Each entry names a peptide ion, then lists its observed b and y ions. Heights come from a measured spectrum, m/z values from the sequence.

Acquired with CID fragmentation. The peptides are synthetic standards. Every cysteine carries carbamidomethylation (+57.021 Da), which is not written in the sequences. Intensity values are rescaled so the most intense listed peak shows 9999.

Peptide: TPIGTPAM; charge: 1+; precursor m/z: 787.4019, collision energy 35
312.192 -> 800 "b3"
318.148 -> 3501 "y3"
369.213 -> 900 "b4"
419.196 -> 800 "y4"
470.261 -> 9999 "b5"
476.217 -> 700 "y5"
567.314 -> 200 "b6"
589.301 -> 1000 "y6"
638.351 -> 2199 "b7"
686.354 -> 700 "y7"

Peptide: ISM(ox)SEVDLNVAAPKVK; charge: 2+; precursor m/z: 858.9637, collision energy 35
471.329 -> 9999 "y4"
542.366 -> 4284 "y5"
564.233 -> 952 "b5"
613.403 -> 4760 "y6"
663.302 -> 952 "b6"
685.388 -> 476 "y13^2+"
712.472 -> 2380 "y7"
758.906 -> 3808 "y14^2+"
778.329 -> 2380 "b7"
785.911 -> 476 "b15^2+"
802.422 -> 4760 "y15^2+"
891.413 -> 952 "b8"
939.599 -> 6191 "y9"
1005.456 -> 952 "b9"
1054.625 -> 8095 "y10"
1104.524 -> 1904 "b10"
1153.694 -> 6664 "y11"
1175.561 -> 1428 "b11"
1246.598 -> 3332 "b12"
1282.737 -> 1428 "y12"
1369.769 -> 2380 "y13"
1570.815 -> 952 "b15"

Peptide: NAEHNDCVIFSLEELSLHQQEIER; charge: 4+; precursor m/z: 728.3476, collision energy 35
401.706 -> 200 "y6^2+"
417.246 -> 300 "y3"
421.148 -> 100 "b7^2+"
470.236 -> 2800 "y7^2+"
526.778 -> 500 "y8^2+"
527.225 -> 2700 "b9^2+"
541.949 -> 200 "y13^3+"
546.288 -> 300 "y4"
570.294 -> 3000 "y9^2+"
600.759 -> 800 "b10^2+"
619.983 -> 1800 "y15^3+"
626.836 -> 1999 "y10^2+"
644.275 -> 1200 "b11^2+"
657.678 -> 1700 "y16^3+"
674.347 -> 200 "y5"
691.357 -> 3899 "y11^2+"
700.817 -> 1100 "b12^2+"
755.878 -> 7597 "y12^2+"
765.338 -> 900 "b13^2+"
789.034 -> 600 "b20^3+"
802.405 -> 200 "y6"
812.420 -> 2199 "y13^2+"
829.859 -> 500 "b14^2+"
841.289 -> 500 "b7"
855.936 -> 4199 "y14^2+"
869.743 -> 100 "b22^3+"
886.401 -> 1300 "b15^2+"
909.101 -> 500 "y22^3+"
912.757 -> 300 "b23^3+"
929.471 -> 9999 "y15^2+"
939.464 -> 100 "y7"
940.358 -> 2099 "b8"
986.013 -> 3401 "y16^2+"
1035.547 -> 400 "y17^2+"
1053.442 -> 900 "b9"
1054.989 -> 600 "b18^2+"
1183.047 -> 200 "b20^2+"
1200.510 -> 200 "b10"
1252.664 -> 100 "y10"

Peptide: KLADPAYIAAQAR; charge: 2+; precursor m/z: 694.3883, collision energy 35
242.186 -> 100 "b2"
313.223 -> 200 "b3"
428.250 -> 3100 "b4"
445.252 -> 200 "y4"
480.767 -> 200 "y9^2+"
516.289 -> 700 "y5"
596.340 -> 100 "b6"
629.373 -> 700 "y6"
630.341 -> 500 "y12^2+"
759.404 -> 300 "b7"
792.436 -> 500 "y7"
863.473 -> 200 "y8"
872.488 -> 300 "b8"
943.525 -> 200 "b9"
960.526 -> 9999 "y9"
1075.553 -> 800 "y10"
1146.590 -> 1700 "y11"
1213.658 -> 100 "b12"
1259.674 -> 600 "y12"

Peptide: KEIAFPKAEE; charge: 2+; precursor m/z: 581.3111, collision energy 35
258.145 -> 700 "b2"
277.103 -> 200 "y2"
287.148 -> 100 "y5^2+"
348.140 -> 200 "y3"
371.229 -> 1100 "b3"
407.745 -> 100 "b7^2+"
442.266 -> 1400 "b4"
443.263 -> 500 "b8^2+"
476.235 -> 700 "y4"
507.785 -> 2099 "b9^2+"
517.264 -> 1000 "y9^2+"
573.288 -> 9999 "y5"
589.334 -> 2600 "b5"
686.387 -> 400 "b6"
720.356 -> 2600 "y6"
791.393 -> 2600 "y7"
814.482 -> 1200 "b7"
885.519 -> 900 "b8"
904.477 -> 3100 "y8"
1014.562 -> 400 "b9"
1033.520 -> 3300 "y9"